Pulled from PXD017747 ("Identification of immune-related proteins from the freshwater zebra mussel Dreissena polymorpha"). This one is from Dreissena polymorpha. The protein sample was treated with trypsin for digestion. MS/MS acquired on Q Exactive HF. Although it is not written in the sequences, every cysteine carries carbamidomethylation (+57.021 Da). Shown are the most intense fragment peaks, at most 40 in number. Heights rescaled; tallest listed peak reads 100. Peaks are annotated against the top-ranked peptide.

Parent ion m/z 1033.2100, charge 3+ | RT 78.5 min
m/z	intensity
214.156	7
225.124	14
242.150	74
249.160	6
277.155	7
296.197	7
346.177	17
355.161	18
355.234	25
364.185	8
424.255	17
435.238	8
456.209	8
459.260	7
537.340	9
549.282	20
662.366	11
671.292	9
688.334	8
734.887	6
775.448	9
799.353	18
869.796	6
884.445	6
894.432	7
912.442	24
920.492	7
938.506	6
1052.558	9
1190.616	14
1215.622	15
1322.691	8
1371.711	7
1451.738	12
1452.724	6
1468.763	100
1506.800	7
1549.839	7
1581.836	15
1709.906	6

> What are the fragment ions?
[(435.238, "y3"), (549.282, "y4"), (662.366, "y5"), (775.448, "y6"), (938.506, "y7"), (1052.558, "y8"), (1215.622, "y9"), (1371.711, "y11"), (1468.763, "y12"), (734.887, "y12²⁺"), (1581.836, "y13"), (1709.906, "y14"), (242.150, "b2"), (355.234, "b3"), (1451.738, "y12-NH3"), (225.124, "b2-NH3"), (214.156, "a2"), (249.160, "internal LY-CO"), (277.155, "internal LY"), (346.177, "internal LYS-H2O"), (355.161, "internal PAAD"), (364.185, "internal LYS"), (456.209, "internal PAADT")]

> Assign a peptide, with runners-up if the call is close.
  LQLYSIPAADTSQQLPGVYNYLINCKK	99%